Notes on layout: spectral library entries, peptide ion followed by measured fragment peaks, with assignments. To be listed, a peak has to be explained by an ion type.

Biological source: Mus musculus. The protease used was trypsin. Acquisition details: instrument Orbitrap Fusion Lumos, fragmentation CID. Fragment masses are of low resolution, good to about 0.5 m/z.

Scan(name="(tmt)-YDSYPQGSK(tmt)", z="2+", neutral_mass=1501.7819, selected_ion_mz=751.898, ms2={
    376.2: (22, "y1"),
    393.1: (13, "b1"),
    508.2: (100, "b2"),
    520.3: (29, "y3"),
    595.3: (70, "b3"),
    742.9: (64, "precursor-H2O++"),
    745.4: (70, "y5"),
    758.3: (17, "b4"),
    908.4: (15, "y6"),
    983.4: (13, "b6"),
    995.5: (100, "y7"),
    996.4: (20, "y7 M+1"),
    1110.5: (28, "y8"),
    1127.5: (10, "b8")
})
Confidence: high, 99%